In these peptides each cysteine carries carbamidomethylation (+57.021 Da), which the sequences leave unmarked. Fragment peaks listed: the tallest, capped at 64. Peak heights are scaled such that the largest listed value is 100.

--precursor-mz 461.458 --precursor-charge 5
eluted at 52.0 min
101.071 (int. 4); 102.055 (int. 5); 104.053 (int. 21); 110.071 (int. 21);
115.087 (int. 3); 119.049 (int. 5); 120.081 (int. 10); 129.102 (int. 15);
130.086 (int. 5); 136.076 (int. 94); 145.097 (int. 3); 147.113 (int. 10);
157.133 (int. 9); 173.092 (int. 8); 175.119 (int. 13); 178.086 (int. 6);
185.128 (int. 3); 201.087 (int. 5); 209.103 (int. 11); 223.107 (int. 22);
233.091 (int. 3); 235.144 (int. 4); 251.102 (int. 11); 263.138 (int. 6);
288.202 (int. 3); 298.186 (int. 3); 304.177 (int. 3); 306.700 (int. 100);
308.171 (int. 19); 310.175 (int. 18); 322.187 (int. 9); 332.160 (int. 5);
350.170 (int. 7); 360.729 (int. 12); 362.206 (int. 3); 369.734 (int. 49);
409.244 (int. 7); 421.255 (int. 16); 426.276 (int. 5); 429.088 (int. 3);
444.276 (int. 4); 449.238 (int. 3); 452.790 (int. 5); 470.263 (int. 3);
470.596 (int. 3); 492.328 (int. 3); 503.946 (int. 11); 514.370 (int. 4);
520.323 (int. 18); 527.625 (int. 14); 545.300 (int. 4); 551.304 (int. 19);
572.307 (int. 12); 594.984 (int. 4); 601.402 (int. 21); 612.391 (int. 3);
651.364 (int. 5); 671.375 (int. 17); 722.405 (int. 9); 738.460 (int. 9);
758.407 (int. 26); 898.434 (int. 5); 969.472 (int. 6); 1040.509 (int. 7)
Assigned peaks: y1 175.12, y5 612.39, y5 2+ 306.70, y12 3+ 470.26, y13 3+ 503.95, y14 3+ 527.63, y15 3+ 551.30, y16 3+ 594.98, b2 209.10, b3 308.17, b4 421.26, b5 520.32, b6 651.36, b7 722.41, y5-NH3 2+ 298.19, a5 492.33, imm M 104.05, imm H 110.07, y12 3+ isotope 470.60
Leading candidate: AHVIVMAATNRPNSIDPALRR with an M+1 precursor
Confidence: fairly high, 90%
Modified residues: none | Chemical formula: C98H168N34O28S | Calculated monoisotopic mass: 2301.2488 Da | Protein match: Transitional endoplasmic reticulum ATPase (VCP, P55072) | Protein positions: 339-359 | Order taken from the database: A1-H2, N10-D16, P17-R20

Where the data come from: The sample material stems from Homo sapiens. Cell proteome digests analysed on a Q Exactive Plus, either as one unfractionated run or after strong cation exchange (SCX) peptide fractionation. The peptides come from proteins digested with trypsin. Fragmentation mode: HCD.